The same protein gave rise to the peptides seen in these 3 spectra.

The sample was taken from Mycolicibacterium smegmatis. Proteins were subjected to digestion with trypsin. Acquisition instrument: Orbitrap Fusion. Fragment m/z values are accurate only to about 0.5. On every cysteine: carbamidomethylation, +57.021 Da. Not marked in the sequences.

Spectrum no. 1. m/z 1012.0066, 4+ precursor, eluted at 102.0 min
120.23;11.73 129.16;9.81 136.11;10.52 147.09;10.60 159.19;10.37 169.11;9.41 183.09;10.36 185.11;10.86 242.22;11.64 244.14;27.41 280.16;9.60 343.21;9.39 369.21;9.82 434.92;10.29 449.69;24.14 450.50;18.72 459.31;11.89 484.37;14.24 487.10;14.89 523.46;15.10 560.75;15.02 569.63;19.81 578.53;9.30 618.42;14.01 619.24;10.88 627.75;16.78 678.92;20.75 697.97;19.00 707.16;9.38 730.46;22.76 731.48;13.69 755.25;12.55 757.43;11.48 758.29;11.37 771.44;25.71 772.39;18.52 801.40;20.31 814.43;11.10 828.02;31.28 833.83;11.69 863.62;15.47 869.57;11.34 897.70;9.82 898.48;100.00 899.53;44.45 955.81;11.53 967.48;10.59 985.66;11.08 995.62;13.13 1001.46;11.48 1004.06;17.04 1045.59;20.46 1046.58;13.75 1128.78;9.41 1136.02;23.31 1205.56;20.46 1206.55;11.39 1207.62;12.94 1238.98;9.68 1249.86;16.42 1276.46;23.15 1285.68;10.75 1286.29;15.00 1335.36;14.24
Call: YSHVMHLVSTVTGELAEDKTALDAVTACFPAGTLSGAPK - 99%
Fragment matches:
136.11  Imm-Y
147.09  y1
244.14  y2
434.92  b7++
449.69  y10++
459.31  y5
484.37  b8++
487.10  b4
523.46  y11++
578.53  b10++
627.75  b11++
730.46  y8
731.48  y8 iso1
755.25  b6
771.44  b14++
801.40  y9
828.02  b15++
863.62  b16++
897.70  y27+++
898.48  y10
899.53  y10 iso1
967.48  b8
985.66  b18++
1045.59  y11
1046.58  y11 iso1
1136.02  b21++
1205.56  y12
1206.55  y12 iso1
1249.86  b23++

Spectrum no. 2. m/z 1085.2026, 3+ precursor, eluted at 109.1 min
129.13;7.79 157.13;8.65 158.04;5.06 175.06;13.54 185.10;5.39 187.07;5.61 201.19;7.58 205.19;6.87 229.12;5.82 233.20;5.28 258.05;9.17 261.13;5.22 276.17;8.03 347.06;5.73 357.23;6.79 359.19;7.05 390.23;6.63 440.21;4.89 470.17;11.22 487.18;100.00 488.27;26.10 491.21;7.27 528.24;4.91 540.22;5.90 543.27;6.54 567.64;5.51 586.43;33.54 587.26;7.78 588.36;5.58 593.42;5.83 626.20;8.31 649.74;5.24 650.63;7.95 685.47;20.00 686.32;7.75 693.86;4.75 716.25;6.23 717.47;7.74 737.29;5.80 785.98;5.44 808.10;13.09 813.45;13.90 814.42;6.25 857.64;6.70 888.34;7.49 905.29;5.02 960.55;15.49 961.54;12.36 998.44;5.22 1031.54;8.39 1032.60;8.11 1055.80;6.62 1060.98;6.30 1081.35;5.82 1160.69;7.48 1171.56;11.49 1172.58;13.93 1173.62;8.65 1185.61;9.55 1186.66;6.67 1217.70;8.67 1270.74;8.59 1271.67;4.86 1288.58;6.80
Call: TMEEYTEIVDKLVGDIEAGEAFQVVPSQR - 99%
Fragment matches:
157.13  y1-H2O
175.06  y1
205.19  a2
233.20  b2
390.23  y3
470.17  y4-NH3
487.18  y4
488.27  y4 iso1
491.21  b4
586.43  y5
587.26  y5 iso1
626.20  a5
685.47  y6
686.32  y6 iso1
737.29  b6-H2O
813.45  y7
814.42  y7 iso1
960.55  y8
1031.54  y9
1160.69  y10
1185.61  y22++
1217.70  y11
1270.74  y12-H2O
1288.58  y12

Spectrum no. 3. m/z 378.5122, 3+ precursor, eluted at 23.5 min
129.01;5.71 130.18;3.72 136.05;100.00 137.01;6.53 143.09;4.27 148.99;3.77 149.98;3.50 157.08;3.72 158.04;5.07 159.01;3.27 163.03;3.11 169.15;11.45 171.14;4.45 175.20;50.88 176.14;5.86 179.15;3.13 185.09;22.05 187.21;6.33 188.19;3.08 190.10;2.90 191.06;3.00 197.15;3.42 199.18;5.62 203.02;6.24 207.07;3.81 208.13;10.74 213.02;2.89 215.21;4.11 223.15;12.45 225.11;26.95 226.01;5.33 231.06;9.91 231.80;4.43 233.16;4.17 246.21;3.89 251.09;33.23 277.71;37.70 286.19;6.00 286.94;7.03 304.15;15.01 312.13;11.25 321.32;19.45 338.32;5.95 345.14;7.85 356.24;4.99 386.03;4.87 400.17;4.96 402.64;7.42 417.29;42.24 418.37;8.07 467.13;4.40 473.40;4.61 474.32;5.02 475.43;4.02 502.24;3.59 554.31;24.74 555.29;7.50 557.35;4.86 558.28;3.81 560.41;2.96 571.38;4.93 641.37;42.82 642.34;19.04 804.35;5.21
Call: VDDYSHIER - 99%
Fragment matches:
136.05  Imm-Y
175.20  y1
187.21  a2
197.15  b2-H2O
215.21  b2
277.71  y4++
286.19  y2-H2O
304.15  y2
312.13  b3-H2O
321.32  y5++
417.29  y3
418.37  y3 iso1
554.31  y4
555.29  y4 iso1
641.37  y5
642.34  y5 iso1
804.35  y6

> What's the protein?
Anthranilate synthase component 1 (trpE, A0QX93).

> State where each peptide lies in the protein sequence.
TMEEYTEIVDKLVGDIEAGEAFQVVPSQR (247-275), VDDYSHIER (389-397), YSHVMHLVSTVTGELAEDKTALDAVTACFPAGTLSGAPK (398-436).

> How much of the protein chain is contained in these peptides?
Coverage by residue: 77 of 524 (15%).